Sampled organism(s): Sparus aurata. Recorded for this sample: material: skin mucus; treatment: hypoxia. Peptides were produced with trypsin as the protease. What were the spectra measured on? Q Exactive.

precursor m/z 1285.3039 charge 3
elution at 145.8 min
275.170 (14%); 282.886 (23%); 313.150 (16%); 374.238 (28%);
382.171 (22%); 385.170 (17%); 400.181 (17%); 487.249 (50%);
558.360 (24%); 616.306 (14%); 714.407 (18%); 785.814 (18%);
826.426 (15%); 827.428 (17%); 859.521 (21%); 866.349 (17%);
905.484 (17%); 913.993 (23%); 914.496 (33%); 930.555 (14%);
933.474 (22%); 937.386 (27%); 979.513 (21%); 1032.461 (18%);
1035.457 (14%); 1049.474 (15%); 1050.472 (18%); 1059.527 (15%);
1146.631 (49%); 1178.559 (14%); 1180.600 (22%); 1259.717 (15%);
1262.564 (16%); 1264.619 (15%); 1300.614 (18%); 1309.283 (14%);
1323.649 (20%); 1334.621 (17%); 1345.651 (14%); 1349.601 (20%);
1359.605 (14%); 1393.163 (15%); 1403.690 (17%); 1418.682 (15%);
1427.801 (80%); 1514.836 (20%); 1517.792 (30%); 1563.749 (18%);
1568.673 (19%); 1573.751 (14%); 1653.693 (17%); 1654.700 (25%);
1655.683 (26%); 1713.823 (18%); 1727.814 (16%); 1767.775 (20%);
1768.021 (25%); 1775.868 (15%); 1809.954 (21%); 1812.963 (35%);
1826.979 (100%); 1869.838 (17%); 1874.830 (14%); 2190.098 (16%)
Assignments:
y2+ 275.170
int PNT 313.150
y3+ 374.238
int PNTS 400.181
y5+ 558.360
y14++ 714.407
y8+ 859.521
b9+ 866.349
y18-NH3++ 905.484
y18++ 913.993
y18++ iso1 914.496
y9+ 930.555
b10+ 937.386
y19++ 979.513
b11-H2O+ 1032.461
b11+ 1050.472
y11+ 1146.631
y12+ 1259.717
b15+ 1334.621
y14+ 1427.801
y15+ 1514.836
y18-NH3+ 1809.954
y18+ 1826.979
Ranking: {"EDFSSGTAAALAGGVTMVC[Carbamidomethyl]AMPNTSPAITDASTLALVQK": 0.90}
PTMs: carbamidomethylation on C19 | Chemical formula: C163H269N43O58S3 | Theoretical neutral mass: 3852.8584 Da | Error: +8.2 ppm | Intensity explained: 45% | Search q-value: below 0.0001 | Order taken from the database: E1-A9, A12-V15, T16-A20, P22-T24, P26-A27, T29-D30, S32-L34, A35-L36, Q38-K39